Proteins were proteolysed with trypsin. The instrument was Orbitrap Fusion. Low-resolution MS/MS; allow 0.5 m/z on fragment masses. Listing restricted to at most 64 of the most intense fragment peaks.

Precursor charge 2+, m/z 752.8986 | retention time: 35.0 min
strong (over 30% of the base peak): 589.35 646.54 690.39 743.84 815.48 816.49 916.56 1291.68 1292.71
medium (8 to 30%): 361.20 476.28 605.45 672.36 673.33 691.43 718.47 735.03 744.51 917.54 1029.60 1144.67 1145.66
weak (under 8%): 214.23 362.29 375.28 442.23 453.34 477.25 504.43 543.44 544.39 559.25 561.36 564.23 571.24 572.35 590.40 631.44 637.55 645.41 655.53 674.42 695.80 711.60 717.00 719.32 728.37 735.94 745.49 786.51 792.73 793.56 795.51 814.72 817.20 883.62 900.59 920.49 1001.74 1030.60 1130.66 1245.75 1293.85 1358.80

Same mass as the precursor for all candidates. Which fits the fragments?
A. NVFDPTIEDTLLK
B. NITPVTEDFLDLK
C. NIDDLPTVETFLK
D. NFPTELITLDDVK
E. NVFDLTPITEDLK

Answer: E

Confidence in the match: confident, 99%
Fragment annotation: 214.23 -> b2 | 361.20 -> b3 | 362.29 -> b3 M+1 | 375.28 -> y3 | 476.28 -> b4 | 477.25 -> b4 M+1 | 504.43 -> y4 | 561.36 -> a5 | 571.24 -> b5-H2O | 572.35 -> b5-NH3 | 589.35 -> b5 | 590.40 -> b5 M+1 | 605.45 -> y5 | 646.54 -> y11(2+) | 672.36 -> b6-H2O | 673.33 -> b6-NH3 | 674.42 -> b6-NH3 M+1 | 690.39 -> b6 | 691.43 -> b6 M+1 | 718.47 -> y6 | 719.32 -> y6 M+1 | 743.84 -> prec-H2O(2+) | 815.48 -> y7 | 816.49 -> y7 M+1 | 883.62 -> b8-NH3 | 900.59 -> b8 | 916.56 -> y8 | 917.54 -> y8 M+1 | 1029.60 -> y9 | 1030.60 -> y9 M+1 | 1130.66 -> b10 | 1144.67 -> y10 | 1145.66 -> y10 M+1 | 1245.75 -> b11 | 1291.68 -> y11 | 1292.71 -> y11 M+1 | 1358.80 -> b12